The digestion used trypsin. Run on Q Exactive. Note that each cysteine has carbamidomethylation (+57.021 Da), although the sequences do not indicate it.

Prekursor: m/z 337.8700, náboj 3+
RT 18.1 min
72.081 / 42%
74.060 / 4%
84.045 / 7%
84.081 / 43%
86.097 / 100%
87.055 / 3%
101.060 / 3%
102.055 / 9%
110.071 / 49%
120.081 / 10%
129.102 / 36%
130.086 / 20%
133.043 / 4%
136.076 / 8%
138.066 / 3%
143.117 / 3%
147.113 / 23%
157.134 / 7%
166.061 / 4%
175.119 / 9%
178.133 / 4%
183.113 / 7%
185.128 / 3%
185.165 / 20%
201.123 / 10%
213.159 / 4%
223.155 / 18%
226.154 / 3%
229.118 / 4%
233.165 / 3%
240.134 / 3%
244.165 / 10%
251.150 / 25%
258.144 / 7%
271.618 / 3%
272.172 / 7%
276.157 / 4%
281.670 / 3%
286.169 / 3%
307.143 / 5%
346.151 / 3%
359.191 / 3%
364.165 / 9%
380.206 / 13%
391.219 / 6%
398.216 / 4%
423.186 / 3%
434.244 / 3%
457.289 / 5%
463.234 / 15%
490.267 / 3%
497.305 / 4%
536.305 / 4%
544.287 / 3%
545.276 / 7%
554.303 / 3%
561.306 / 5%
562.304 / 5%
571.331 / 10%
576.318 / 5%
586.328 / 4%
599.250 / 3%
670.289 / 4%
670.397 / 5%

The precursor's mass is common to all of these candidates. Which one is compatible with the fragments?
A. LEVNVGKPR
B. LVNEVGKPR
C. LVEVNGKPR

C.

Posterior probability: 99%
Matched peaks:
- imm. V, 72.081
- imm. E-H2O, 84.045
- imm. K-NH3, 84.081
- imm. L/I, 86.097
- imm. N, 87.055
- imm. E, 102.055
- y1, 175.119
- a2, 185.165
- b2, 213.159
- y2, 272.172
- y5^2+, 286.169
- y7-H2O^2+, 391.219
- y4, 457.289
- y5-NH3, 554.303
- y5, 571.331
- y6, 670.397